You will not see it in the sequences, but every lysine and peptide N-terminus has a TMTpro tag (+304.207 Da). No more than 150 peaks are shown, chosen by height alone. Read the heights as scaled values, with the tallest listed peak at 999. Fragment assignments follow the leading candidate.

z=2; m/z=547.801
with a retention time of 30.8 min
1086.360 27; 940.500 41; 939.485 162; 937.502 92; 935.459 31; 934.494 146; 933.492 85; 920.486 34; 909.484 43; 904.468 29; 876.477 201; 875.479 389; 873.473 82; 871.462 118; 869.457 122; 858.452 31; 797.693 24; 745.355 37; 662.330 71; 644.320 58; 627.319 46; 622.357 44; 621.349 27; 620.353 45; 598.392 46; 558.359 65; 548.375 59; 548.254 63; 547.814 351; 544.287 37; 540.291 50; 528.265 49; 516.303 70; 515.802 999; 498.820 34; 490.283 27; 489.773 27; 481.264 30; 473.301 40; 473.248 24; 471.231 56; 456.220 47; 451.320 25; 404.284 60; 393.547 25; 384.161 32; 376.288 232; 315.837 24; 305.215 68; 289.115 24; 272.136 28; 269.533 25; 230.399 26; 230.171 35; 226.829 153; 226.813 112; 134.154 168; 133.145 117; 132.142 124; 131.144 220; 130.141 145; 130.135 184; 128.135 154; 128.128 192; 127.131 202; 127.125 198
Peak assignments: 473.248: y4, 544.287: y5 +A, 404.284: b1 +V, 622.357: b3 +M[Oxidation]A, 920.486: b6 +PSN, 272.136: y2-NH3, 456.220: y4-NH3, 627.319: y6-CH4SO, 558.359: b3-CH4SO, 376.288: a1, 515.802: p-CH4SO++, 305.215: whole tag, 127.125: reporter ion, 127.131: reporter ion, 128.128: reporter ion, 128.135: reporter ion, 130.135: reporter ion, 130.141: reporter ion, 131.144: reporter ion, 132.142: reporter ion, 133.145: reporter ion, 134.154: reporter ion, 516.303: p-CH4SO++ 13C
Top candidate: VM[Oxidation]APSNR (prob. 90%)
Explained intensity: 52% | Cleavages seen: 4 of 6 | Measured neutral mass: 1093.587 Da

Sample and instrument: The sample was digested using trypsin. Data were collected on Orbitrap Fusion Lumos.